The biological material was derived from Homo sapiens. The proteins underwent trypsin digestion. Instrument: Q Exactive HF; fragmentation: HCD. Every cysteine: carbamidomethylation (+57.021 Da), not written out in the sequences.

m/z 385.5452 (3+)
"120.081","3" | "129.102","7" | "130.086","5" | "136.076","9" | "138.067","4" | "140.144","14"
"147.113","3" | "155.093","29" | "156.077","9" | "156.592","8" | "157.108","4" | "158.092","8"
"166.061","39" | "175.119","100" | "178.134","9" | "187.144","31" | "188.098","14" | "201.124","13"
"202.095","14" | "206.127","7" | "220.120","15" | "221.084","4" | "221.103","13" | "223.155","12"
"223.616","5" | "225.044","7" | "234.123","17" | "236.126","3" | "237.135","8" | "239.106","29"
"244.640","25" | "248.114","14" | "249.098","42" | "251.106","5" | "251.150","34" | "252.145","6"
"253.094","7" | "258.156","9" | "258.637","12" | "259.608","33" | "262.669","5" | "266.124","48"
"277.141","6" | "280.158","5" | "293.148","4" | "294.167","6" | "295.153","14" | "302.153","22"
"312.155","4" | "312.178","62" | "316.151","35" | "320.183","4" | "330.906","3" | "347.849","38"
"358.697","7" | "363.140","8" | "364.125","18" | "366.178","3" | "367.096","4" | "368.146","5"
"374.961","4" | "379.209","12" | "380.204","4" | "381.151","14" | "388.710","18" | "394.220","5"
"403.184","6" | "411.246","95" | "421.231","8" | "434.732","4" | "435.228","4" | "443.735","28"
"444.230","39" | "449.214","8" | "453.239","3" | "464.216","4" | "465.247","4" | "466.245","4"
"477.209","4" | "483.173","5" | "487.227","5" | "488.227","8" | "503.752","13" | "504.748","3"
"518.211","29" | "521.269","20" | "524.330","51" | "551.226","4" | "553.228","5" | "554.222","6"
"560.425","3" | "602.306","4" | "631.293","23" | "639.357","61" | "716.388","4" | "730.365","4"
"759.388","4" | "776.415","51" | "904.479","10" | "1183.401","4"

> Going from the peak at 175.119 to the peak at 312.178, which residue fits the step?
Between the peaks lies a gap of 137.059, matching histidine (H), for which the residue mass is 137.059.

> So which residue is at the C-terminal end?
It is arginine (R).

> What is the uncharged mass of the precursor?
1153.614 Da, the result of (m/z minus 1.00728) times 3.

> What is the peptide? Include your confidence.
  IHQHDIVHR | almost certain

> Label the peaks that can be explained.
175.119	y1
411.246	y3
312.178	y2
639.357	y5
776.415	y6
524.330	y4
266.124	HQ internal
444.230	y7-NH3(2+)
347.849	y8(3+)
316.151	b5(2+)
251.150	b2
518.211	HQHD internal
443.735	y7-H2O(2+)
631.293	b5
521.269	y8(2+)
388.710	y6(2+)
381.151	QHD internal
295.153	y2-NH3
223.155	a2
258.637	b4(2+)
379.209	b3
904.479	y7
156.592	y2(2+)
237.135	VH internal
158.092	y1-NH3
206.127	y3(2+)
253.094	HD internal
294.167	y2-H2O
403.184	HQH internal
394.220	y3-NH3
262.669	y4(2+)
320.183	y5(2+)
465.247	HDIV internal
157.108	y1-H2O
759.388	y6-NH3
366.178	HDI internal